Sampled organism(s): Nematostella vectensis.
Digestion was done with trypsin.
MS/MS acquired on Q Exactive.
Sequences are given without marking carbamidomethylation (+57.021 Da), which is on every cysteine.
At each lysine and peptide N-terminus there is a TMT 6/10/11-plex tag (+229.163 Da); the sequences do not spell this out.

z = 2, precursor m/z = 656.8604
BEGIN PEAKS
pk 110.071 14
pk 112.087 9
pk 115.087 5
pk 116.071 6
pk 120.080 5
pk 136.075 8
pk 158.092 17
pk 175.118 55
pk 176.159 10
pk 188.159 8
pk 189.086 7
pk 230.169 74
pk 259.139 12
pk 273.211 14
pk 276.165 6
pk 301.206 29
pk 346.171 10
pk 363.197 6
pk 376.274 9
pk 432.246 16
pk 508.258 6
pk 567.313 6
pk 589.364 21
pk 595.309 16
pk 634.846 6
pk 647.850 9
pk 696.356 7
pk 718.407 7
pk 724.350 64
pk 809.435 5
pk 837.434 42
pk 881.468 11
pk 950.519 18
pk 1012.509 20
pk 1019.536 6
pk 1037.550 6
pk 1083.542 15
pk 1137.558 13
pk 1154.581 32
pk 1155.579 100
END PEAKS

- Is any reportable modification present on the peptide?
  None.

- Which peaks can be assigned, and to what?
  175.118: y1
276.165: y2
363.197: y3
589.364: y5
718.407: y6
881.468: y7
1012.509: y8
301.206: b1
432.246: b2
595.309: b3
724.350: b4
837.434: b5
950.519: b6
1037.550: b7
158.092: y1-NH3
259.139: y2-NH3
346.171: y3-NH3
1019.536: b7-H2O
273.211: a1
567.313: a3
696.356: a4
809.435: a5
647.850: parent-H2O^2+
189.086: int. ST
112.087: imm R-NH3
136.075: imm Y
230.169: tag ion

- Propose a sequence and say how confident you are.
  AMYEILSTR [very high]